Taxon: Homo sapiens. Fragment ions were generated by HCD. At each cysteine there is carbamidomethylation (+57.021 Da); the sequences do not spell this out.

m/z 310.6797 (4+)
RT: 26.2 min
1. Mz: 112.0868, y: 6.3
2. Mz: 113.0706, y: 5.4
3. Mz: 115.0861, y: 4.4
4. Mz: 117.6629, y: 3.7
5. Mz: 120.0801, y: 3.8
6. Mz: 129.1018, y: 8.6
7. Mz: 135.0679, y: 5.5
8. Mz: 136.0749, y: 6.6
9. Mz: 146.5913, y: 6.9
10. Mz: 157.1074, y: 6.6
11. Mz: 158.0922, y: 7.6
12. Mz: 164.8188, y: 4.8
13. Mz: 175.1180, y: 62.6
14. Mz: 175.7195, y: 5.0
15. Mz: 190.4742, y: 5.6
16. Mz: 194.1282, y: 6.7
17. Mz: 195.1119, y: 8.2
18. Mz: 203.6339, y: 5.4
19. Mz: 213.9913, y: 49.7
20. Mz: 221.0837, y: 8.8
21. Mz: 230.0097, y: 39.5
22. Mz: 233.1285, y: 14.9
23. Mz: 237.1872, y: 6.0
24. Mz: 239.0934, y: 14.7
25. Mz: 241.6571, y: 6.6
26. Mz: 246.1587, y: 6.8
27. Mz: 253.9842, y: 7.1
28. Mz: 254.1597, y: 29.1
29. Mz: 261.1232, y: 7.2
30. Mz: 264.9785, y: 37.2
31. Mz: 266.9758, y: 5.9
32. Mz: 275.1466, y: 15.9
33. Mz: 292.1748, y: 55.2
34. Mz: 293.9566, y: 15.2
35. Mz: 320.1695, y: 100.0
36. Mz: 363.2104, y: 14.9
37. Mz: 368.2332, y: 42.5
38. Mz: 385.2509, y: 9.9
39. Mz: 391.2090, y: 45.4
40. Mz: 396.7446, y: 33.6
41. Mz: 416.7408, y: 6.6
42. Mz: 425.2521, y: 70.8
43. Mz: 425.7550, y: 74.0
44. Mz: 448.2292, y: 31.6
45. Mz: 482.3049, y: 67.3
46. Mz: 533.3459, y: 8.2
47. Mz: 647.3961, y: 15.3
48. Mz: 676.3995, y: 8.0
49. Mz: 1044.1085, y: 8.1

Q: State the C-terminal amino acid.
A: Arginine, symbol R.

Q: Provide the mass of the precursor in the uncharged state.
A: First m/z − 1.00728, then × 4: 1238.690 Da.

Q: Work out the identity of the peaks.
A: y1 (175.1180), y3 (385.2509), y4 (482.3049), y4 2+ (241.6571), y6 2+ (368.2332), y7 2+ (396.7446), y8 2+ (425.2521), b2 (320.1695), b3 (391.2090), b4 (448.2292), y1-H2O (157.1074), y1-NH3 (158.0922), y8-NH3 2+ (416.7408), a2 (292.1748), a3 (363.2104), internal PP (195.1119), internal PR (254.1597), immonium R-NH3 (112.0868), immonium Y (136.0749), y8 2+ M+1 (425.7550)

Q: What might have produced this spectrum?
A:
1) RYAGGPRPPIR, confident

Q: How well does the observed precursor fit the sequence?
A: By calculation the m/z is 310.6822, which means an error of -8.0 ppm.

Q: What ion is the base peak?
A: m/z 320.1695 is identified as b2, representing the first 2 residues (RY), charge 1+.

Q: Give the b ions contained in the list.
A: b2, b3 and b4.